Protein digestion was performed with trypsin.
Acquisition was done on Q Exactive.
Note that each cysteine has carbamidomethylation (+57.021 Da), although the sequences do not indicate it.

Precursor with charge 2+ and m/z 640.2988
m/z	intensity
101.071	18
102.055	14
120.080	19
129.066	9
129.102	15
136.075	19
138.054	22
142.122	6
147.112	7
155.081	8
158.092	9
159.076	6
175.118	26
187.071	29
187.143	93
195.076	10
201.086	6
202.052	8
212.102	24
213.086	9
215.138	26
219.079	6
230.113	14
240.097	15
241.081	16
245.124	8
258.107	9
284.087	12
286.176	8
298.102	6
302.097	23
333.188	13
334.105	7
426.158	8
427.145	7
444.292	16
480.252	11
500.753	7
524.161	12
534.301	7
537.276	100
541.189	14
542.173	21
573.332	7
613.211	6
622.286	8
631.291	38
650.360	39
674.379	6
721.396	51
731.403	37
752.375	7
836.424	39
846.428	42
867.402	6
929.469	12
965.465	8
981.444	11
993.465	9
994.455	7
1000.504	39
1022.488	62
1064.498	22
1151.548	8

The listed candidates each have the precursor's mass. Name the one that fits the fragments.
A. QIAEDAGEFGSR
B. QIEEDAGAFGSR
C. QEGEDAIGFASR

C. The counts of b and y ions that match are 2 for A, 3 for B and 10 for C.

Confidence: secure
Fragment ions: y1 = 175.118 | y3 = 333.188 | y4 = 480.252 | y5 = 537.276 | y6 = 650.360 | y7 = 721.396 | y8 = 836.424 | y9 = 965.465 | y10 = 1022.488 | b2 = 258.107 | y1-17 = 158.092 | y2-17 = 245.124 | b2-18 = 240.097 | b2-17 = 241.081 | b3-17 = 298.102 | b4-18 = 426.158 | b4-17 = 427.145 | b5-18 = 541.189 | b5-17 = 542.173 | b6-17 = 613.211 | a1 = 101.071 | a2 = 230.113 | p-18(2+) = 631.291 | int. AS = 159.076 | int. EG = 187.071 | int. GED-18 = 284.087 | int. GED = 302.097 | imm E = 102.055 | imm F = 120.080